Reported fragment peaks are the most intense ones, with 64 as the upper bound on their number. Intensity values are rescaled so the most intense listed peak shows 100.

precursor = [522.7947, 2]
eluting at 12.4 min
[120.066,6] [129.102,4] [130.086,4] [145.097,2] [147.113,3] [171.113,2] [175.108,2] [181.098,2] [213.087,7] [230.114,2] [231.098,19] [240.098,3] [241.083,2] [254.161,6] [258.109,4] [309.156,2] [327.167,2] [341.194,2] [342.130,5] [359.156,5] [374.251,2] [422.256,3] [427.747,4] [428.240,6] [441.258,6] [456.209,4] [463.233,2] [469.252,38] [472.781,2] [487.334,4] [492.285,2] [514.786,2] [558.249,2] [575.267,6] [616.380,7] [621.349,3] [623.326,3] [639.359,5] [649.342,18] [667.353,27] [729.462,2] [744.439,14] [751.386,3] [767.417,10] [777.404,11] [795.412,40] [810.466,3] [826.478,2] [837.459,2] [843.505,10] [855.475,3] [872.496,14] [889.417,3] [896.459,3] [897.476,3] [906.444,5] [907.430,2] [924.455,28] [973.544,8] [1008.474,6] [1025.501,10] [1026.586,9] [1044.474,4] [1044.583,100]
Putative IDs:
1. ATQQELRAK (90%)
Modified residues: none; Elemental formula: C43H77N15O15; Calculated monoisotopic mass: 1043.5724 Da; Mass error: +2.4 ppm; Cleavages seen: 7 of 8; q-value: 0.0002; Precursor neutral mass: 1043.575 Da; Order taken from the database: R7-A8
Annotated peaks:
y1-H2O+	129.102
y1-NH3+	130.086
a2+	145.097
y1+	147.113
y3+	374.251
y7-H2O++	427.747
y7-NH3++	428.240
y4+	487.334
b5+	558.249
y5+	616.380
y6+	744.439
y7-NH3+	855.475
y7+	872.496
y8+	973.544
precursor+	1044.583
Further peaks fit a co-eluting peptide: RPSQPTQET, 2+, precursor 522.26. Ions: y1+ 120.066, b2+ 254.161, b3+ 341.194, b4+ 469.252, y5+ 575.267, b6+ 667.353, b7+ 795.412, b8+ 924.455

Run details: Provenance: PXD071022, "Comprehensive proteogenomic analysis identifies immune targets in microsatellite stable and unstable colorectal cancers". The sample derives from Homo sapiens. The spectra come from peptides that were not subjected to protease digestion. Acquisition instrument: Orbitrap Ascend.